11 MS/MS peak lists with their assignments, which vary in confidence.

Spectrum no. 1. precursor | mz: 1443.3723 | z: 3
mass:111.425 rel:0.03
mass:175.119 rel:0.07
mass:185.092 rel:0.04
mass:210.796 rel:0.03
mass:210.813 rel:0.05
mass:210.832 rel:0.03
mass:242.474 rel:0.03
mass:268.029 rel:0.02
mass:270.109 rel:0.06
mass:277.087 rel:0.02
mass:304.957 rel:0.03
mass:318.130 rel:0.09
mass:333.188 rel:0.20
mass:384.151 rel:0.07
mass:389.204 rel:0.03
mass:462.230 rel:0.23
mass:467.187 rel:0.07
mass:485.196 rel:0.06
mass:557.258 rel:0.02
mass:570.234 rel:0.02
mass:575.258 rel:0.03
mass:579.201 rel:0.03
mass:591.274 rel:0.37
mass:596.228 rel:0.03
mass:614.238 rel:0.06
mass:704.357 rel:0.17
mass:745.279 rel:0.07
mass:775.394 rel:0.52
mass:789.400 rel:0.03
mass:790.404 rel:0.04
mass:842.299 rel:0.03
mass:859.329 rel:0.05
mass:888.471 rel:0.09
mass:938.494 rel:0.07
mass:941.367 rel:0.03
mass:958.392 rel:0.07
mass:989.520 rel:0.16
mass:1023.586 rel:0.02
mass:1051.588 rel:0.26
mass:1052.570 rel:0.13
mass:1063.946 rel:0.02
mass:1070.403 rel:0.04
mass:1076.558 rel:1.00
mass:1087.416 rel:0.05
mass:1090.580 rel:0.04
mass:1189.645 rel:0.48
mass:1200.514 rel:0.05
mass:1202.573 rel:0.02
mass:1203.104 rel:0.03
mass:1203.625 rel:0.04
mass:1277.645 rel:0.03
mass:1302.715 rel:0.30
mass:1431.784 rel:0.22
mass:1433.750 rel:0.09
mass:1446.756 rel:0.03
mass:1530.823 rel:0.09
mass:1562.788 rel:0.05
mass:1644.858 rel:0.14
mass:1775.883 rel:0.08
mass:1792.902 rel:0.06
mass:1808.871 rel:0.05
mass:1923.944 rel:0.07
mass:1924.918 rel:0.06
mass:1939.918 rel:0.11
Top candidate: TTDVTGIIHLPEGVEMVMPGDNTEM(+15.99)NVELISTIAIEEGTR
Match probability: 0.60
Alternatives: TTDVTGIIHLPEGVEMVM(+15.99)PGDNTEMNVELISTIAIEEGTR, 0.35
Protein: Elongation factor Tu (tuf, P33166)
Fragment annotation for the leading candidate: y1 (175.119); y3 (333.188); y4 (462.230); y5 (591.274); y6 (704.357); y7 (775.394); y8 (888.471); y9 (989.520); y10 (1076.558); y11 (1189.645); y12 (1302.715); y13 (1431.784); y14 (1530.823); y15 (1644.858); b3 (318.130); b6 (575.258); b9 (938.494); b10 (1051.588); b14 (1433.750); b15 (1562.788); b17 (1792.902); b18 (1923.944); b2-H2O (185.092); b6-H2O (557.258); b36-H2O++ (1924.918); a10 (1023.586); int(PGD) (270.109); int(EM(+15.99)) (277.087); int(PGDN) (384.151); int(PGDNT) (485.196); int(PGDNTE) (614.238)

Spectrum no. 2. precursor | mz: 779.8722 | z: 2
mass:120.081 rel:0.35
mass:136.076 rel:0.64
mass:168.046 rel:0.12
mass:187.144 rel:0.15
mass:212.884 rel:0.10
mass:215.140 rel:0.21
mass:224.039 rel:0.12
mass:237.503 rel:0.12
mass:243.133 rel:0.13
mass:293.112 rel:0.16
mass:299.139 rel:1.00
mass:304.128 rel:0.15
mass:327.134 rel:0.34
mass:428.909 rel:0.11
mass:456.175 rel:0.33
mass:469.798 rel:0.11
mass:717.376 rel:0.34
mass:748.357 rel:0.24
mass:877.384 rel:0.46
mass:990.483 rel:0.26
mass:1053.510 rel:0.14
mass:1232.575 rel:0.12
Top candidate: YYELIESEELDR
Match probability: 0.75
Alternatives: n/a
Fragment annotation: y6 (748.357); y7 (877.384); y8 (990.483); b2 (327.134); b3 (456.175); a2 (299.139); int(EL-CO) (215.140); int(EL) (243.133); int(YE) (293.112); Imm-Y (136.076)

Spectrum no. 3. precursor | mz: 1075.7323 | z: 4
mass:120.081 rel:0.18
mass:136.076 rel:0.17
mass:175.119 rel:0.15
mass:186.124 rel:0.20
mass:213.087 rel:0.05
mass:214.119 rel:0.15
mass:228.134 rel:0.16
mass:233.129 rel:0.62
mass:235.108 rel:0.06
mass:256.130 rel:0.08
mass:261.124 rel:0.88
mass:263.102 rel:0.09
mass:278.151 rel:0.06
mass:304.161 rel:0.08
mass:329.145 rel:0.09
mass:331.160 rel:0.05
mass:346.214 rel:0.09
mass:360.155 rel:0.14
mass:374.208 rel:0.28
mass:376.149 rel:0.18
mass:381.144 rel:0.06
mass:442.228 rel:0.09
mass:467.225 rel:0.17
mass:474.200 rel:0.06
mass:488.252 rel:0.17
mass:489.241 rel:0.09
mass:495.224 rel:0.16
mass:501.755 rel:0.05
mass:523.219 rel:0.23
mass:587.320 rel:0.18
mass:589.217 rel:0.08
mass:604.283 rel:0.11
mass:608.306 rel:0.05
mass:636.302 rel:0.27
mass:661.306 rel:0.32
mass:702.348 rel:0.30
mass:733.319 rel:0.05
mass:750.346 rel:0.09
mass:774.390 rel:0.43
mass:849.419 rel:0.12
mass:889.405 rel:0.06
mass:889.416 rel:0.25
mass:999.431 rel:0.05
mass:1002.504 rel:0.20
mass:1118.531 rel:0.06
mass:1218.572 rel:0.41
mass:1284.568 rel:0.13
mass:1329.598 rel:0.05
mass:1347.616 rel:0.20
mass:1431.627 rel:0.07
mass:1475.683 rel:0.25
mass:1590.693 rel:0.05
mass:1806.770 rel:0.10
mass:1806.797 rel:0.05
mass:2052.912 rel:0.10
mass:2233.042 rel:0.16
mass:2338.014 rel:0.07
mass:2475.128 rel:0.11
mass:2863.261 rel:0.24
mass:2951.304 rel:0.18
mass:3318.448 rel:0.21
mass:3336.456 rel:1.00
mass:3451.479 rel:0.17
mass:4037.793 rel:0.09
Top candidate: FDPYINVDPGTMSPYQHGEVFVTDDGAETDLDLGHYER
Match probability: 0.99
Alternatives: n/a
Mods: none
Protein: CTP synthase (pyrG, P13242)
Fragment annotation: y1 (175.119); y2 (304.161); y3 (467.225); y4 (604.283); y5 (661.306); y5++ (331.160); y6 (774.390); y7 (889.416); y8 (1002.504); y8++ (501.755); y10 (1218.572); y11 (1347.616); y13 (1475.683); y14 (1590.693); y16 (1806.770); y18 (2052.912); y21 (2338.014); y22 (2475.128); y25 (2863.261); y30 (3336.456); y31 (3451.479); y36 (4037.793); b2 (263.102); b3 (360.155); b4 (523.219); b5 (636.302); b6 (750.346); b7 (849.419); b10 (1118.531); y11-H2O (1329.598); y30-H2O (3318.448); b6-NH3 (733.319); a2 (235.108); a4 (495.224); a5 (608.306); int(NV-CO) (186.124); int(DP) (213.087); int(NV) (214.119); int(IN) (228.134); int(PY-CO) (233.129); int(PGT) (256.130); int(PY) (261.124); int(NVD) (329.145); int(VFV) (346.214); int(PYI) (374.208); int(DPY) (376.149); int(INVD) (442.228); int(PGTMS) (474.200); int(PYIN) (488.252); int(PYINV) (587.320); int(PYINVD) (702.348); Imm-F (120.081); Imm-Y (136.076)

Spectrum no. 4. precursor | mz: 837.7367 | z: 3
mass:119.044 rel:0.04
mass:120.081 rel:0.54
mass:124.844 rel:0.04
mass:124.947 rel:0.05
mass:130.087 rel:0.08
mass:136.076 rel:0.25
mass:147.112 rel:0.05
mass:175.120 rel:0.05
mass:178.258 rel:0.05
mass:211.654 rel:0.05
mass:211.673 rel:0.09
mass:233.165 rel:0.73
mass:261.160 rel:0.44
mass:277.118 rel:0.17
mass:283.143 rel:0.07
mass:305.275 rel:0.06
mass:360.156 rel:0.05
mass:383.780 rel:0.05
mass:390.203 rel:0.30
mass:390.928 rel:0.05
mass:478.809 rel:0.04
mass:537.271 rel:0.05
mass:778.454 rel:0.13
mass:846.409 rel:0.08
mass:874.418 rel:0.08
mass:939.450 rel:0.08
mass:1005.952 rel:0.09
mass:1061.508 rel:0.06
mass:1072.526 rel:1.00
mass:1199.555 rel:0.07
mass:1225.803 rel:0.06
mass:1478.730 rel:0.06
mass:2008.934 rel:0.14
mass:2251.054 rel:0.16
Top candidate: no confident match

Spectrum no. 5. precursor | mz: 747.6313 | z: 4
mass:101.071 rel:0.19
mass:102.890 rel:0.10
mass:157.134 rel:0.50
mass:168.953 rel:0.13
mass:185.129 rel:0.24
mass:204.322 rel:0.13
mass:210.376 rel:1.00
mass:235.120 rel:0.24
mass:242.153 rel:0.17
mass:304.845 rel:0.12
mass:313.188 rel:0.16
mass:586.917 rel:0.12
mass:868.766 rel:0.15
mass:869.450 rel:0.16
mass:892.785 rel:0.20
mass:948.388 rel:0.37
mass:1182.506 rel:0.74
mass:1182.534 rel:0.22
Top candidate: unassigned

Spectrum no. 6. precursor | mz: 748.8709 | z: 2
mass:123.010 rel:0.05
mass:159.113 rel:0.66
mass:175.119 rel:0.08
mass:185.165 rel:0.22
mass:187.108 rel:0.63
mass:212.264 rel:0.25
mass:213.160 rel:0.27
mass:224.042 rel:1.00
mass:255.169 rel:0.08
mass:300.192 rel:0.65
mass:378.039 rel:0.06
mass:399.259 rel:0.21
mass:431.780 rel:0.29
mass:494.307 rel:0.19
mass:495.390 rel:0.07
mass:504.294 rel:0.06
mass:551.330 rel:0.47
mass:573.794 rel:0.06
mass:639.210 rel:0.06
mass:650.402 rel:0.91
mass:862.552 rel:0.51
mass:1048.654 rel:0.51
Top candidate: no peptide assigned

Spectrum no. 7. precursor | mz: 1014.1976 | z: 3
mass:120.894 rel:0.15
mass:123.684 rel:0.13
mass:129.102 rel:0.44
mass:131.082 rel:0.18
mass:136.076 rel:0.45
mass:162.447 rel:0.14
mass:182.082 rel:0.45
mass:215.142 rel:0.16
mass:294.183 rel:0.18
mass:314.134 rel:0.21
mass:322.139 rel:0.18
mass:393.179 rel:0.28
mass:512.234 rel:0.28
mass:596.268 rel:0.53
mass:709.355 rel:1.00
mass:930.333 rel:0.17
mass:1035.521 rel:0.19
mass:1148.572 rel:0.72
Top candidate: unidentified

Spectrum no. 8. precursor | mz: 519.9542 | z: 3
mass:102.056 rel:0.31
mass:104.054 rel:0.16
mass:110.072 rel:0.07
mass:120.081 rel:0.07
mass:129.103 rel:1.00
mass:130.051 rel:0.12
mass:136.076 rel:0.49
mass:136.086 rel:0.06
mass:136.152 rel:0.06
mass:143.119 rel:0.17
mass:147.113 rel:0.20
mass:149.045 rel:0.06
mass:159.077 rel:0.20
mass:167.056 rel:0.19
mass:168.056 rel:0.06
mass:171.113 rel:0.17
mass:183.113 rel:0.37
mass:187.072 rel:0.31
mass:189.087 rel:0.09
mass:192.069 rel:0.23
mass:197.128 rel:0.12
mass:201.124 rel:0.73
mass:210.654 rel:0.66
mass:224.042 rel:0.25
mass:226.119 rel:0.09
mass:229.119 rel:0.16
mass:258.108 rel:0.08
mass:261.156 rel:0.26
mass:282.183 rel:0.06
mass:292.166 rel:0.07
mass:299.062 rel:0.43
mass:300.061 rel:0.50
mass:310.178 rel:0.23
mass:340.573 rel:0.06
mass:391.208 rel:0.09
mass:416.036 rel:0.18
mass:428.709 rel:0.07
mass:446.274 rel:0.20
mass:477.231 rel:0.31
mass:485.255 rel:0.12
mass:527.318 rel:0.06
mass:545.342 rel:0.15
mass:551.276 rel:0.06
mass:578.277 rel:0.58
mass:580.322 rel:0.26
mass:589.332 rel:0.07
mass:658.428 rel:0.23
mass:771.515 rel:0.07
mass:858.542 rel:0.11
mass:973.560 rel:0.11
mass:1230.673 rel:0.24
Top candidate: EVVAGEDSLIVNGKK
Match probability: 0.99
Alternatives: n/a
Mods: none
Protein: Glyceraldehyde-3-phosphate dehydrogenase 2 (gapB, O34425)
Fragment annotation: y1 (147.113); y4 (446.274); y5 (545.342); y6 (658.428); y7 (771.515); y8 (858.542); y11++ (580.322); y12 (1230.673); b2 (229.119); y1-H2O (129.103); b3-H2O (310.178); a1 (102.056); a2 (201.124); int(AGE) (258.108)

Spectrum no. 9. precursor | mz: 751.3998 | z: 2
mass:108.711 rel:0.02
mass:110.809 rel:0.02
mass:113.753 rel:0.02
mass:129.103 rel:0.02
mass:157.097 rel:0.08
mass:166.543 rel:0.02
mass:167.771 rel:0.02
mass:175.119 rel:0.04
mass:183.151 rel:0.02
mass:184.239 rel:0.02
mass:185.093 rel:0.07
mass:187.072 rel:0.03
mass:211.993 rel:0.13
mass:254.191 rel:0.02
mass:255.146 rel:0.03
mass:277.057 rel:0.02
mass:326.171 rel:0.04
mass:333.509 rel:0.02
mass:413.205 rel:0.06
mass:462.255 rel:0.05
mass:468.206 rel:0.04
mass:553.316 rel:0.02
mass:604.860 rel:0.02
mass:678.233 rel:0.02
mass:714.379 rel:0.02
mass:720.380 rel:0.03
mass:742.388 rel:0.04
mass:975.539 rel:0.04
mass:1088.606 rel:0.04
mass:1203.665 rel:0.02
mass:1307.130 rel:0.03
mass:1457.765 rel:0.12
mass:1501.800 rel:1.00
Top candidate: unknown

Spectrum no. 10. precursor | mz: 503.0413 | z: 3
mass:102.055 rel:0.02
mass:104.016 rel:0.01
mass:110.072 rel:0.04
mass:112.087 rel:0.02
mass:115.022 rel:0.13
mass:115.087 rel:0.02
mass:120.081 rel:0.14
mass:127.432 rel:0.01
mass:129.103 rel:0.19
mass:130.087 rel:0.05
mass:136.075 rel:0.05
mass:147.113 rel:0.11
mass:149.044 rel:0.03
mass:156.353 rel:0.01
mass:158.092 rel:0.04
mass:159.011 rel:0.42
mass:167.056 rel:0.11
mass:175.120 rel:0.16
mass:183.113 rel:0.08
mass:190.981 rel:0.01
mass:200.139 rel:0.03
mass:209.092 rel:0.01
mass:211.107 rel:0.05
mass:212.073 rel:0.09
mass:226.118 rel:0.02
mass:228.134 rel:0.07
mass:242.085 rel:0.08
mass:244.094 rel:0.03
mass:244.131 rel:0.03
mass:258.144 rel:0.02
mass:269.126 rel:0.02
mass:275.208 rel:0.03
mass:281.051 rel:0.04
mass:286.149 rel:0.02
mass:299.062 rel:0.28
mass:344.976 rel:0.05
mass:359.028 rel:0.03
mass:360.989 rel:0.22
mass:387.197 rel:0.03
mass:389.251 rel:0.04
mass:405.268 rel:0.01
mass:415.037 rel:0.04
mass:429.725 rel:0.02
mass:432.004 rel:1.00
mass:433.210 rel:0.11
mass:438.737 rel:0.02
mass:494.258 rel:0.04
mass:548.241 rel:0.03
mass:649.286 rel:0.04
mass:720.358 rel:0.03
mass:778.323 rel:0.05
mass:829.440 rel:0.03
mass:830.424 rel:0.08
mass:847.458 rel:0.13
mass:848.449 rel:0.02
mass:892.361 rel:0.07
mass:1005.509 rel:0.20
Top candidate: none found

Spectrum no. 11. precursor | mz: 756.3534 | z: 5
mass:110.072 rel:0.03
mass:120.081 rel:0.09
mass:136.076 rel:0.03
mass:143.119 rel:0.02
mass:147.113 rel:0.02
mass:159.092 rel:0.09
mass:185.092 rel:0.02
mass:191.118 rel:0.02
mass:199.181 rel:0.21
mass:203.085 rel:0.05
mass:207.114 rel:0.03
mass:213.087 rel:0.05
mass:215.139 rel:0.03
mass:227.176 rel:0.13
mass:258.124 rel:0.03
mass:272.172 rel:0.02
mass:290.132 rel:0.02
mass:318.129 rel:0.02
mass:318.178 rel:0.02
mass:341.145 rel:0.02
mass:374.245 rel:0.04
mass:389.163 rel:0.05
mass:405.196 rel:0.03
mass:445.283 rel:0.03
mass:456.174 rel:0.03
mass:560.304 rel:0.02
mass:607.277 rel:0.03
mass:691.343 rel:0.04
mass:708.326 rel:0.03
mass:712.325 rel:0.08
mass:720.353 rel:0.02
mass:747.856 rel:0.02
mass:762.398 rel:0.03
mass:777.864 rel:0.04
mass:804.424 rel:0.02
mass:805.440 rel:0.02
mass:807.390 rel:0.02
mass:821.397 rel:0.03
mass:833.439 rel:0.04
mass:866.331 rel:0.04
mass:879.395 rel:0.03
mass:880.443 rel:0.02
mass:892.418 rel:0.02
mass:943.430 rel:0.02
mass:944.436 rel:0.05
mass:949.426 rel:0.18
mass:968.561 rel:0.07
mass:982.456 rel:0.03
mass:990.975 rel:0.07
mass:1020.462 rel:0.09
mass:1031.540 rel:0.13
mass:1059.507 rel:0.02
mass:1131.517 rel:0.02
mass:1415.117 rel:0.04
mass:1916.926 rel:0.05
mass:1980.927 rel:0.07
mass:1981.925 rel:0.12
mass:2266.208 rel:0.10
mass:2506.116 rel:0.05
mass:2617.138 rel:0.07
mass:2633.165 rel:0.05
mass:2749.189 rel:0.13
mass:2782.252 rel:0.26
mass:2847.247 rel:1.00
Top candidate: ILFAWMAVPDQDEGSHPTIDC[+71.0371]HWIHC[+71.0371]M[+15.9949]TLPR
Match probability: 0.90
Alternatives: n/a
Protein: Sucrose-6-phosphate hydrolase (sacA, P07819)
Fragment annotation: y2 (272.172); y6 (807.390); y7 (944.436); y11++ (777.864); y15 (1980.927); y15++ (990.975); y16++ (1059.507); y18++ (1131.517); y20 (2506.116); y22 (2749.189); y23+++ (949.426); y24+++ (982.456); b2 (227.176); b3 (374.245); b4 (445.283); b6 (762.398); b7 (833.439); y7-CH4SO (880.443); y15-CH4SO (1916.926); y21-NH3 (2617.138); y23-CH4SO (2782.252); y23-NH3++ (1415.117); a2 (199.181); int(PDQ) (341.145); int(AWM) (389.163); int(FAW) (405.196); int(PDQD) (456.174); Imm-H (110.072); Imm-F (120.081); Imm-W (159.092); y15 13C (1981.925)

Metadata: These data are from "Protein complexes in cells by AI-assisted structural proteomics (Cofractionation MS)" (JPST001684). The specimen is from Bacillus subtilis subsp. subtilis str. 168. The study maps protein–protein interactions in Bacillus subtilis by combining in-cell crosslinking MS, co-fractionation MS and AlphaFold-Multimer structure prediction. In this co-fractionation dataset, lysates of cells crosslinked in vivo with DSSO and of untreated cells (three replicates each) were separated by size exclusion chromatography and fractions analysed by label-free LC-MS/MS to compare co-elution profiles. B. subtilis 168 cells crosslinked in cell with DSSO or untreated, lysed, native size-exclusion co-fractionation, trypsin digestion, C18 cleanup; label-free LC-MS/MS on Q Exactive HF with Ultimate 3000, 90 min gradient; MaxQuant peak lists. The digestion used trypsin.